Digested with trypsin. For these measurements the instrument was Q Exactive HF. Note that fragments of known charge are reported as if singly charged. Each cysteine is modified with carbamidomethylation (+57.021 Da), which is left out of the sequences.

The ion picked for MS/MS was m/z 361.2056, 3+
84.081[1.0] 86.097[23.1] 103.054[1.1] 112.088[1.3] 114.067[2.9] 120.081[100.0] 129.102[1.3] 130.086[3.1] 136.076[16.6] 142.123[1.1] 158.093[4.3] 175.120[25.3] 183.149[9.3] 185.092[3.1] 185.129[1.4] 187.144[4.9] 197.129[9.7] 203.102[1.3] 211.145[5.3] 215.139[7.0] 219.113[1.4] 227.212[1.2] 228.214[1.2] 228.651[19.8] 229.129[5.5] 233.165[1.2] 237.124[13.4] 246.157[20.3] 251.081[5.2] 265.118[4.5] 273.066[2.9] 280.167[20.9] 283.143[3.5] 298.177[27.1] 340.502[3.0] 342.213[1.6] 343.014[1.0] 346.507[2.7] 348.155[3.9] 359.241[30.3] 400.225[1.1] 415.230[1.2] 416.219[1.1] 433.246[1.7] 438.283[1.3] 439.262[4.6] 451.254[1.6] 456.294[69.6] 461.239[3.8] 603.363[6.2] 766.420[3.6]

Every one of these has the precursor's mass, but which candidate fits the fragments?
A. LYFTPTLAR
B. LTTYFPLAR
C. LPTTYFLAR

Chosen: B (LTTYFPLAR). Count of matched b and y ions: 3 for A, 8 for B and 4 for C.

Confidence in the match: confident
Annotated peaks: 86.10 [L/I immonium]; 112.09 [R-NH3 immonium]; 120.08 [F immonium]; 136.08 [Y immonium]; 158.09 [y1-NH3]; 175.12 [y1]; 183.15 [internal PL-CO]; 185.09 [internal TT-H2O]; 185.13 [internal LA]; 187.14 [a2]; 197.13 [b2-H2O]; 203.10 [internal TT]; 211.15 [internal PL]; 215.14 [b2]; 228.65 [y4++]; 229.13 [y2-NH3]; 237.12 [internal TY-CO]; 246.16 [y2]; 265.12 [internal TY]; 298.18 [b3-H2O]; 342.21 [y3-NH3]; 359.24 [y3]; 438.28 [y4-H2O]; 439.26 [y4-NH3]; 456.29 [y4]; 461.24 [b4-H2O]; 603.36 [y5]; 766.42 [y6]